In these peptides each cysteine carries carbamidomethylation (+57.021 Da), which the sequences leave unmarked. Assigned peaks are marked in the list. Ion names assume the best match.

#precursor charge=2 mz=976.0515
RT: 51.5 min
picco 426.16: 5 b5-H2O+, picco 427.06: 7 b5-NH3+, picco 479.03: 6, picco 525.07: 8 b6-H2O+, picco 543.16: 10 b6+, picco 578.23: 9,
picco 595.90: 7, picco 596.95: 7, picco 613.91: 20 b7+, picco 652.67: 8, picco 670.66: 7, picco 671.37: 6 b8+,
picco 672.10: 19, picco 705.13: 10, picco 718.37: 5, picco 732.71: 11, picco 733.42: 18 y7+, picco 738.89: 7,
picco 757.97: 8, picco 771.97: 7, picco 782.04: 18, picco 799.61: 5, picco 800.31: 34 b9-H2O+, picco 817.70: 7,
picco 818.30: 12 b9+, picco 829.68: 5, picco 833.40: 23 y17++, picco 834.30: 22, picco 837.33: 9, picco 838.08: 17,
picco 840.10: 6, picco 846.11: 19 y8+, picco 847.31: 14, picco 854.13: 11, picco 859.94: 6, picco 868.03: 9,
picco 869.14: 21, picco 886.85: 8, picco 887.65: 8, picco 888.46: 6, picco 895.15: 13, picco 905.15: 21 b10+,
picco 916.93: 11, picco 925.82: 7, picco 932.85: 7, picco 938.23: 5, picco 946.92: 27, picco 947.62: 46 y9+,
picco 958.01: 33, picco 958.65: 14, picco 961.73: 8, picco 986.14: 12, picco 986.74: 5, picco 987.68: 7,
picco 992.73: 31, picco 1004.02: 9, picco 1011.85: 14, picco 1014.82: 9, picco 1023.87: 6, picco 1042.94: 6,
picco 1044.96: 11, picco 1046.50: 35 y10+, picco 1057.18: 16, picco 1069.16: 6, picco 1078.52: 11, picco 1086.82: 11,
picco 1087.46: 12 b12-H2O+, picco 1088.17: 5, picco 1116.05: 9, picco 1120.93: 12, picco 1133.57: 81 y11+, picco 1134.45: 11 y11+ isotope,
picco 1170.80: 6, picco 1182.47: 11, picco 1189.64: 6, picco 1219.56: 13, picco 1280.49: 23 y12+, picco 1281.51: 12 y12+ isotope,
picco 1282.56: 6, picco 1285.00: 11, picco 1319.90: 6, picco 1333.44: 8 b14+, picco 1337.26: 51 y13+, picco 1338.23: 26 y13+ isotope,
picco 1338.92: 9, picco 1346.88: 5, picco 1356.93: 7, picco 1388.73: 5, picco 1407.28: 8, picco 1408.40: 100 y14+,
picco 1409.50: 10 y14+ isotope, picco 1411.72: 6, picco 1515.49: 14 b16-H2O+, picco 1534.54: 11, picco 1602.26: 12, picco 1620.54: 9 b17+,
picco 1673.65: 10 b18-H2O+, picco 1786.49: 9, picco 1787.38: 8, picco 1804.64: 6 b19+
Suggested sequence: TLATGVAGFSVTIDSLSAIK, 0.90
Elemental formula: C87H147N21O29
Calculated monoisotopic mass: 1950.0674 Da
Precursor error: +10.8 ppm
Share of listed intensity explained: 47%
Backbone bonds with an ion: 12 of 19
Order not shown by the fragments: T1-A3, T4-V6, S15-S17, A18-I19

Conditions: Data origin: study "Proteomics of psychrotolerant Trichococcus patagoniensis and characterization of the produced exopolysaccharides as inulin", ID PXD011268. Sample source (organism): Trichococcus patagoniensis. The study examines cold adaptation in the psychrotolerant bacterium Trichococcus patagoniensis, which grows best at 30 °C but can grow below 0 °C and produces exopolysaccharide in the cold. Proteomes of cells grown at 0 °C and 30 °C were compared in quadruplicate cultures. Each sample was split into 4 gel slices, and the exopolysaccharide was characterised. Sample details: strain: DSM 18806T; material: cells; treatment: growth at 30 °C; extract: French press lysate, in-gel tryptic digest; fraction: gel slice a. The peptides come from proteins digested with trypsin. Spectra were acquired by CID fragmentation; the instrument was LTQ Orbitrap. The fragment scans are low resolution (about ±0.5 m/z).